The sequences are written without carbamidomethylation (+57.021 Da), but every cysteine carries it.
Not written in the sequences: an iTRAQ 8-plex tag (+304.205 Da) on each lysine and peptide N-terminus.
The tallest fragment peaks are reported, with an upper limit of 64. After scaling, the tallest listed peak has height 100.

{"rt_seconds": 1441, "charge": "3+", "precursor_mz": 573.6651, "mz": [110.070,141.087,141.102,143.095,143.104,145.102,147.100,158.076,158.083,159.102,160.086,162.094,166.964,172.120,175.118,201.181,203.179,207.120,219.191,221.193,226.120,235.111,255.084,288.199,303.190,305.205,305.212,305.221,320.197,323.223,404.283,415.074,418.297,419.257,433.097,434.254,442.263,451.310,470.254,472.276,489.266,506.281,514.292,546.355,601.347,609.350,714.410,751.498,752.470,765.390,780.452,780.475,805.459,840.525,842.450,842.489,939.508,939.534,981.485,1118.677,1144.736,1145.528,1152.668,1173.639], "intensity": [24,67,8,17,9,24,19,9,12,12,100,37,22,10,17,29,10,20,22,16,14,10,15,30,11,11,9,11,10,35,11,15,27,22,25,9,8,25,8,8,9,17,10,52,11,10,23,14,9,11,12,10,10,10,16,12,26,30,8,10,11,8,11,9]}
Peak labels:
175.118,y(1) +R
288.199,y(2) +I
514.292,y(4) +PE
714.410,y(6) +LS
842.489,y(7) +Q
939.534,y(8) +P
1173.639,y(10) +PH
418.297,b(1) +L
546.355,b(2) +Q
780.475,b(4) +PH
1118.677,b(7) +PQL
752.470,a(4)
110.070,immonium H
305.212,whole tag
Peptide call: LQPHPQLSPEIR
ID confidence: near certain
Calculated mass: 1717.9782 Da
Intensity explained: 24%
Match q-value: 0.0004
Protein match: Bystin (Bysl, O54825)
Residues: 406-417
Precursor neutral mass: 1717.973 Da
Residues whose order the peaks leave open: P3-H4, P9-E10

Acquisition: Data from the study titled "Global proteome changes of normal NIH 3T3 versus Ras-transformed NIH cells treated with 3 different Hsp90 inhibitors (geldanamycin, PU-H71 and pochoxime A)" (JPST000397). Sampled organism(s): Mus musculus. The sample: material: cultured fibroblast cells; time: 24 h treatment; medium: DMEM with 10% fetal bovine serum; mixed in run: normal NIH-3T3 and Ras-transformed NIH-3T3 cells treated with vehicle (DMSO), geldanamycin, PU-H71 or pochoxime A. Digestion of the proteins employed trypsin. The measurements were made on TripleTOF 5600.